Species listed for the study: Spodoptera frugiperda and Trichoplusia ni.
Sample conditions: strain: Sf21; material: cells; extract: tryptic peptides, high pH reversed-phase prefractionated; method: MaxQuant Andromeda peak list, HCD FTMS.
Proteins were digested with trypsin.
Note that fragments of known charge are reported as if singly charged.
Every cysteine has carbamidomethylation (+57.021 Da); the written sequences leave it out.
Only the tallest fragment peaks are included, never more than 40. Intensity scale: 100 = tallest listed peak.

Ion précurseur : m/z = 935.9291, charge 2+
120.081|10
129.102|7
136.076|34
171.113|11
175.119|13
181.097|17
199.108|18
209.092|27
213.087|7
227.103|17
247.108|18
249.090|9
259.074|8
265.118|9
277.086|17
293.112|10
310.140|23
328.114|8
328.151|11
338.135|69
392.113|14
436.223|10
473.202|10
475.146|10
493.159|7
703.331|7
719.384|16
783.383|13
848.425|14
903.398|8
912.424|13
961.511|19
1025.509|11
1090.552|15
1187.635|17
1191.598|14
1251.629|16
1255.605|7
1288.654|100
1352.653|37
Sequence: EPEYPTELESQFVM[Oxidation]R - 99%
Modifications: oxidation on M14; Precursor error: -1.0 ppm; Share of listed intensity explained: 65%; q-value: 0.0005; Precursor neutral mass: 1869.844 Da; Residues whose order the peaks leave open: E1-P2, E3-Y4, T6-E7, S10-M14
Peaks accounted for: 120.081 immonium F | 136.076 immonium Y | 175.119 y1 | 199.108 a2 | 209.092 b2-H2O | 227.103 b2 | 328.151 a3 | 338.135 b3-H2O | 719.384 y6-CH4SO | 783.383 y6 | 848.425 y7-CH4SO | 912.424 y7 | 961.511 y8-CH4SO | 1025.509 y8 | 1090.552 y9-CH4SO | 1191.598 y10-CH4SO | 1255.605 y10 | 1288.654 y11-CH4SO | 1352.653 y11